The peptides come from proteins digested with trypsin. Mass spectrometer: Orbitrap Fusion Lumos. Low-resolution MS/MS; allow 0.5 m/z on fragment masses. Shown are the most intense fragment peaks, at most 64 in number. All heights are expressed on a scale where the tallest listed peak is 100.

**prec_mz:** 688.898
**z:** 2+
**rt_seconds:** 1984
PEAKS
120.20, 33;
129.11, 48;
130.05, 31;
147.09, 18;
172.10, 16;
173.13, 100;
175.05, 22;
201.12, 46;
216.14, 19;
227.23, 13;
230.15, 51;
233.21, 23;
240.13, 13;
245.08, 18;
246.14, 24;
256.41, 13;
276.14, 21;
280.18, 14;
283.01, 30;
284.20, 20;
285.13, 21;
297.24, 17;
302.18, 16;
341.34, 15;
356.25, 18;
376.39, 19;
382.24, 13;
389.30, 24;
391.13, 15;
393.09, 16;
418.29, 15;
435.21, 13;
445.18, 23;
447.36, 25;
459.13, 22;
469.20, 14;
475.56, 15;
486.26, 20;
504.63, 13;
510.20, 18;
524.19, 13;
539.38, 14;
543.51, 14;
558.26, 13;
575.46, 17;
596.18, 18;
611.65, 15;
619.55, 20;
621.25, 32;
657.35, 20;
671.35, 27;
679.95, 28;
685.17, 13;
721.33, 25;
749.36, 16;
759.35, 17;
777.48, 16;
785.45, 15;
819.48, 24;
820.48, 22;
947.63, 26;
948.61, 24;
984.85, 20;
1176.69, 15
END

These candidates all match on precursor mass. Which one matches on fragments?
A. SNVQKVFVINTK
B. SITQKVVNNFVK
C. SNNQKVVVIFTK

B

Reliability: 99%
Ions assigned: 147.09 (y1) | 246.14 (y2) | 621.25 (y5) | 819.48 (y7) | 947.63 (y8) | 1176.69 (y10) | 201.12 (b2) | 302.18 (b3) | 558.26 (b5) | 657.35 (b6) | 129.11 (y1-H2O) | 173.13 (a2) | 679.95 (parent-H2O(2+)) | 120.20 (imm F)